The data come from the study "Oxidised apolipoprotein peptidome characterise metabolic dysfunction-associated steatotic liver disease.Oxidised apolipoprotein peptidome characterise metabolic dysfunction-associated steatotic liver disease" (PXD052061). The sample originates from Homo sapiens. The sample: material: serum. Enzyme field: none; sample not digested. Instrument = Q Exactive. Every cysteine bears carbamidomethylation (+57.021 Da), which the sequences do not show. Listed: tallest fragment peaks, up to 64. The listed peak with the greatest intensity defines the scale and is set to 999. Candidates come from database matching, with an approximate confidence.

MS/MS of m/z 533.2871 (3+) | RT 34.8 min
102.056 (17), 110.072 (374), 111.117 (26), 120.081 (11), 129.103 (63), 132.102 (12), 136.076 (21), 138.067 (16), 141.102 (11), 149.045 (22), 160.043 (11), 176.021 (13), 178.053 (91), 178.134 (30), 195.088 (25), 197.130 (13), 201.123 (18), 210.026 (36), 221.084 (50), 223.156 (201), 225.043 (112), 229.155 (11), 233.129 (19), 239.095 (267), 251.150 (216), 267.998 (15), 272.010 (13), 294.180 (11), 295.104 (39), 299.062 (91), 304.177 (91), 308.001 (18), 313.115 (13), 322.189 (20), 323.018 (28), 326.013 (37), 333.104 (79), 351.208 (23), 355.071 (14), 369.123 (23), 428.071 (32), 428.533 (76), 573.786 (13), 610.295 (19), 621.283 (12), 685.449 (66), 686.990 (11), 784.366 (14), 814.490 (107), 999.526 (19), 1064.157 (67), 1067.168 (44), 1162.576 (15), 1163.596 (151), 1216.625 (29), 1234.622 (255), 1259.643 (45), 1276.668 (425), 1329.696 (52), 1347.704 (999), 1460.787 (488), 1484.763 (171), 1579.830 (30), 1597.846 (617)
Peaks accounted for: 102.06 (E immonium), 110.07 (H immonium), 132.10 (y1+), 136.08 (Y immonium), 223.16 (a2+), 251.15 (b2+), 304.18 (b3-H2O+), 322.19 (b3+), 685.45 (y5+), 784.37 (b7+), 814.49 (y6+), 999.53 (y8-NH3+), 1259.64 (y10-NH3+), 1276.67 (y10+), 1329.70 (y11-H2O+), 1347.70 (y11+), 1460.79 (y12+), 1597.85 (prec+)
Candidates, best first: {"HLAPYSDELRQRL": "almost certain"}
Mods: none
Mass error: +1.4 ppm
Explained intensity: 64%
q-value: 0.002
Species: Homo sapiens
Neutral mass: 1596.839 Da
Order not fixed by the main ion series: P4-D7, L9-R12